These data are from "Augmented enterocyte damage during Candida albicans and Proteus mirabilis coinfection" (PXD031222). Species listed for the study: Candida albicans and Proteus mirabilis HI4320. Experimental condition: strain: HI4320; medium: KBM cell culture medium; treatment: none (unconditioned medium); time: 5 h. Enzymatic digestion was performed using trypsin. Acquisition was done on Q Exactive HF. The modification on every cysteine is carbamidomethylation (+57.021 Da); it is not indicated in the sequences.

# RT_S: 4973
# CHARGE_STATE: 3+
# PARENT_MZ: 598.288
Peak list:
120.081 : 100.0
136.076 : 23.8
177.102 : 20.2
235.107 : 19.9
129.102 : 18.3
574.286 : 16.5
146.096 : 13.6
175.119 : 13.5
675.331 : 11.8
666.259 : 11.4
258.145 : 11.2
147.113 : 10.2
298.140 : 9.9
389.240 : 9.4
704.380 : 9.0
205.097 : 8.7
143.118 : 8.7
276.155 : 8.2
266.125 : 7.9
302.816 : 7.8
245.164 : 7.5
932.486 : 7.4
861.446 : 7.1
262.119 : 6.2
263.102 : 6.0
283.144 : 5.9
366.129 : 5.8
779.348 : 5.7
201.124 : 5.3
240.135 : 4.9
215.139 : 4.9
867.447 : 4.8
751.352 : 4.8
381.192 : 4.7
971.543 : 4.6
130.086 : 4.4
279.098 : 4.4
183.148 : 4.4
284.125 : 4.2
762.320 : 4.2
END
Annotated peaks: 147.113 is y1 +K | 276.155 is y2 +E | 389.240 is y3 +I | 704.380 is y6 +DSI | 867.447 is y7 +Y | 266.125 is b2 +HQ | 666.259 is b6 | 779.348 is b7 +L | 129.102 is y1-H2O | 130.086 is y1-NH3 | 258.145 is y2-H2O | 762.320 is b7-NH3 | 751.352 is a7 | 201.124 is internal SI | 279.098 is internal YD | 366.129 is internal YDS | 120.081 is Imm-F | 136.076 is Imm-Y
Peptide call: HQNNDGLFYDSIIEK, high
Formula: C79H117N21O27; Calculated monoisotopic mass: 1791.8428 Da; Share of listed intensity explained: 56%; Bond coverage: 8 of 14; Source protein: O antigen biosynthesis protein (PMI3193, B4F149); Species: Proteus mirabilis; Precursor neutral mass: 1791.842 Da